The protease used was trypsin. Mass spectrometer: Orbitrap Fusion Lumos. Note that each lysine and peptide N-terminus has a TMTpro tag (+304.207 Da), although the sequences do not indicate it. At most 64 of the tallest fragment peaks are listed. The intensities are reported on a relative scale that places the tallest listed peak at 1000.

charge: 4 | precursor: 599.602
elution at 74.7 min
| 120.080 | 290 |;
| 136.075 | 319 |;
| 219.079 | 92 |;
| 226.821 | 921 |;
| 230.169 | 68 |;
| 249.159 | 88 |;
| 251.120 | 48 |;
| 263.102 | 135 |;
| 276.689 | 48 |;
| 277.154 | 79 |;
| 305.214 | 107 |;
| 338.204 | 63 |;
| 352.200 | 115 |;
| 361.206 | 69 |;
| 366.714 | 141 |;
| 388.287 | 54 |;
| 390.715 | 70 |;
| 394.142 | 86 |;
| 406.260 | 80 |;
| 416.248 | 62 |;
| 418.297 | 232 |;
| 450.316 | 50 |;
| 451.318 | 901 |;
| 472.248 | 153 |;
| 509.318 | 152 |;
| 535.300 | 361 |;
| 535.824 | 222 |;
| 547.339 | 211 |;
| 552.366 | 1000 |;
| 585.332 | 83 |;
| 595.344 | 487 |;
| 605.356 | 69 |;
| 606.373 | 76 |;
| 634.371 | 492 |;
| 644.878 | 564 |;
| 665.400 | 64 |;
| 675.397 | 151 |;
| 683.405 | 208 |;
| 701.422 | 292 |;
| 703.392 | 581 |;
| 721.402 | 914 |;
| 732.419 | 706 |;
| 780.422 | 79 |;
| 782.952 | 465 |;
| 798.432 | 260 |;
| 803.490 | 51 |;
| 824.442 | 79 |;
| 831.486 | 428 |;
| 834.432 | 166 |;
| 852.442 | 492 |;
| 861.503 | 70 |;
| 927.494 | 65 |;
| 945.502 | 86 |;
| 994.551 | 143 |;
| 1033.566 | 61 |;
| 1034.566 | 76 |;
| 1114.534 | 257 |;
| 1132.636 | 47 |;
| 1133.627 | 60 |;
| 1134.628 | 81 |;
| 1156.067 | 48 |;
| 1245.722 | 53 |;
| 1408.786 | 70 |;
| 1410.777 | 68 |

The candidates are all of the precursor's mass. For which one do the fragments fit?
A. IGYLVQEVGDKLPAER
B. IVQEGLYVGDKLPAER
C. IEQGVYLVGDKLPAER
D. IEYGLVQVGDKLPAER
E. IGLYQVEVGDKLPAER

C, that is, IEQGVYLVGDKLPAER.

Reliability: 99%
Labelled peaks:
y4: 472.248
y5 +L: 585.332
y6²⁺ +K: 509.318
y8²⁺ +GD: 595.344
y9²⁺ +V: 644.878
y10²⁺ +L: 701.422
y11²⁺ +Y: 782.952
b1 +I: 418.297
b2 +E: 547.339
b3 +Q: 675.397
b4 +G: 732.419
b5 +V: 831.486
b6 +Y: 994.551
b9-H2O: 1245.722
a5: 803.490
internal GDK: 605.356
Imm-Y: 136.075
whole tag: 305.214